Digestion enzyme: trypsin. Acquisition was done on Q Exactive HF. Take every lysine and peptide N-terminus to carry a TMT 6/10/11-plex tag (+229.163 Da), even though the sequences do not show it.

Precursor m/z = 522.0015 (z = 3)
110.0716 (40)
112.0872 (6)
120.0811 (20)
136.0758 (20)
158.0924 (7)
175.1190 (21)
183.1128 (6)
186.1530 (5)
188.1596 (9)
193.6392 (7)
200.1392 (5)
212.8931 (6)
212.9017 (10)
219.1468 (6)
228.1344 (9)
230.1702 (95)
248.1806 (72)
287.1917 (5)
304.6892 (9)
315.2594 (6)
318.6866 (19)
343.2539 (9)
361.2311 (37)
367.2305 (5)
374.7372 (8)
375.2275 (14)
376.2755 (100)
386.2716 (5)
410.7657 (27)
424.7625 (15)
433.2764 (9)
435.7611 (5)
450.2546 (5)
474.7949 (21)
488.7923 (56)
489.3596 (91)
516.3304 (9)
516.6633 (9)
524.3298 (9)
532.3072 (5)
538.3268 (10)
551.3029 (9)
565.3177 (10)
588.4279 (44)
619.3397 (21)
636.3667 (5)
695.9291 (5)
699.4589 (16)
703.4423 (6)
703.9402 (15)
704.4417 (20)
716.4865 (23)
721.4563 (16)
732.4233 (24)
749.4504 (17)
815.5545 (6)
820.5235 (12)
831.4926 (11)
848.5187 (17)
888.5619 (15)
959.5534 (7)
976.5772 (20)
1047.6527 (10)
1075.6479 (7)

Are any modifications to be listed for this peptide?
No, there is none to report.

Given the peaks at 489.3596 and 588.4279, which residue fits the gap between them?
The observed gap, 99.0683, agrees with the residue mass of valine (V), 99.0684.

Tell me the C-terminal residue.
Residue: lysine (K).

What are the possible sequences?
1) RYSLVQVIK, very strong, 99%

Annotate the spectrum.
y1 (376.2755); y2 (489.3596); y3 (588.4279); y4 (716.4865); y5 (815.5545); b1 (386.2716); b1(2+) (193.6392); b3 (636.3667); b3(2+) (318.6866); b4 (749.4504); b4(2+) (375.2275); b5 (848.5187); b5(2+) (424.7625); b6 (976.5772); b6(2+) (488.7923); b7 (1075.6479); b7(2+) (538.3268); y4-NH3 (699.4589); b2-NH3 (532.3072); b3-NH3 (619.3397); b4-NH3 (732.4233); b5-NH3 (831.4926); b6-NH3 (959.5534); a4 (721.4563); a5 (820.5235); a7 (1047.6527); precursor-NH3(3+) (516.3304); internal VQ-CO (200.1392); internal VQ (228.1344); imm(R-NH3) (112.0872); imm(Y) (136.0758); tag ion (230.1702); precursor-NH3(3+)+i (516.6633)

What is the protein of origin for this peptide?
Fetuin B (FETUB, F6RRV1), residues 188 to 196.

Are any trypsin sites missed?
1 in total, after R1.

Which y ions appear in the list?
y1, y2, y3, y4 and y5.

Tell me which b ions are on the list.
b1, b3, b4, b5, b6 and b7.